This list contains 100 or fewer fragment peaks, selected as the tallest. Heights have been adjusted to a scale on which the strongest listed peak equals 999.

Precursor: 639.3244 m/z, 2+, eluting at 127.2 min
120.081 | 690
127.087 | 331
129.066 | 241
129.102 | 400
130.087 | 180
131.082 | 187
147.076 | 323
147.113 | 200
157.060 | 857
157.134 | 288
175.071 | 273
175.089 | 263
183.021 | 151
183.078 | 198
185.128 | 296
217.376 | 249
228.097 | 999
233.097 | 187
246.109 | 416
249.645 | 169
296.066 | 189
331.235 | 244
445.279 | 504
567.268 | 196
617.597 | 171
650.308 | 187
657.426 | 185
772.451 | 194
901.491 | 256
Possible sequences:
#1 SSAMEDIVNALK [99%]
Modifications: none
Molecular formula: C53H92N14O20S
Calculated monoisotopic mass: 1276.6333 Da
Precursor mass error: +0.7 ppm
Intensity explained: 62%
Bonds covered: 8 of 11
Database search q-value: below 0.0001
From protein: UDP-N-acetylmuramoyl-tripeptide--D-alanyl-D-alanine ligase (murF, B4F115)
Location: 444-455
Observed mass: 1276.634 Da
Peak assignments: 228.097: b_3-H2O, 157.060: b_2-H2O, 445.279: y_4, 246.109: b_3, 129.102: y_1-H2O, 147.076: a_2, 185.128: AL internal, 157.134: AL-CO internal, 175.071: b_2, 901.491: y_8, 331.235: y_3, 147.113: y_1, 772.451: y_7, 657.426: y_6, 130.087: y_1-NH3

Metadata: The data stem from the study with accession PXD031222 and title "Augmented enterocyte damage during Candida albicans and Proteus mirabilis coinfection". Species listed for the study: Candida albicans and Proteus mirabilis HI4320. The sample: strain: HI4320; medium: KBM cell culture medium; treatment: none (unconditioned medium); time: 5 h. Proteins were proteolysed with trypsin. Acquisition was done on Q Exactive HF.